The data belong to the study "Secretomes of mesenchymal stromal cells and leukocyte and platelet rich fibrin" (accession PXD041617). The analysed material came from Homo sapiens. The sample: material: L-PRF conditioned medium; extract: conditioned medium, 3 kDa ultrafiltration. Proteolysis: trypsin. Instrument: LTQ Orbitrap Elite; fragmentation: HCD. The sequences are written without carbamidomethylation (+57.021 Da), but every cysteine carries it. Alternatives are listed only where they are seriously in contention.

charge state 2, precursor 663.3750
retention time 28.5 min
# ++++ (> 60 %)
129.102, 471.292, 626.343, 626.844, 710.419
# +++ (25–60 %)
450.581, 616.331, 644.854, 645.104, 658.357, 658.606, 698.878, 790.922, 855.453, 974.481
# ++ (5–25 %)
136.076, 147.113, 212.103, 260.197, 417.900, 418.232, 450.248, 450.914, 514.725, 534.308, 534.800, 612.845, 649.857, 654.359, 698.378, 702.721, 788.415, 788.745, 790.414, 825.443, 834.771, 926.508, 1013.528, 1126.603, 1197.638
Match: KALSTDPAAPNLK
Reliability: 0.99
Other contenders: none
Chemical formula: C58H100N16O19
Calculated monoisotopic mass: 1324.7351 Da
Share of listed intensity explained: 35%
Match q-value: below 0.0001
Source protein: Talin-1 (TLN1, Q9Y490)
Protein positions: 1320-1332
Species: Homo sapiens
Neutral mass: 1324.735 Da
Cleavage: one end was not made by the enzyme
Peaks accounted for:
ion	m/z
y7	710.419
y4	471.292
y1-H2O	129.102
b6	616.331
b9	855.453
y10	1013.528
y11	1126.603
y12	1197.638
y1	147.113
y9	926.508
parent-H2O(2+)	654.359
y8	825.443
y2	260.197